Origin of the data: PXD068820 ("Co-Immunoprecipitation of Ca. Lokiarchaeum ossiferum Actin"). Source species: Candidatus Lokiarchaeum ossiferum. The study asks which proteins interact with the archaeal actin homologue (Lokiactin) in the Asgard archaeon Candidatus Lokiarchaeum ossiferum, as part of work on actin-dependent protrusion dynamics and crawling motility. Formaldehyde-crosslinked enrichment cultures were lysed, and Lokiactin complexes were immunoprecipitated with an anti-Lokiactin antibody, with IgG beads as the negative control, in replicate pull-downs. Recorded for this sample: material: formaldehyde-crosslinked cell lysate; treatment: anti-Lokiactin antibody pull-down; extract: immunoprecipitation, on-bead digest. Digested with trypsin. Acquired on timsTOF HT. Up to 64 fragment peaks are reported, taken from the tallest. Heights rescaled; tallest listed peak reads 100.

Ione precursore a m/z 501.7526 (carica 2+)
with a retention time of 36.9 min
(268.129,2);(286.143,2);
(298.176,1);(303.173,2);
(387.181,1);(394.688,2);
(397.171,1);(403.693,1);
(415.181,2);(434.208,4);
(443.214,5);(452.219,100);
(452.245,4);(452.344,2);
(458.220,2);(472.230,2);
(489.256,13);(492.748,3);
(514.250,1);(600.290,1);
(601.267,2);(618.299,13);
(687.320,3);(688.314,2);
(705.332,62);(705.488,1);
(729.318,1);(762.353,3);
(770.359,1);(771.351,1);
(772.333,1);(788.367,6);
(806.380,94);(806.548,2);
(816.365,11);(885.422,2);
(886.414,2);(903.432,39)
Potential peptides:
1) VPTSEWQR 0.99
Mods: none; Formula: C44H67N13O14; Share of listed intensity explained: 89%; Bond coverage: 5 of 7
Peak assignments: b3+ 298.176; y6-H2O++ 394.688; y6++ 403.693; int(PTSE) 415.181; y7-H2O++ 443.214; y7++ 452.219; y3-NH3+ 472.230; y3+ 489.256; precursor-H2O++ 492.748; b5+ 514.250; y4-H2O+ 600.290; y4-NH3+ 601.267; y4+ 618.299; y5-H2O+ 687.320; y5+ 705.332; int(PTSEWQ) 729.318; y6-H2O+ 788.367; y6+ 806.380; y7-H2O+ 885.422; y7+ 903.432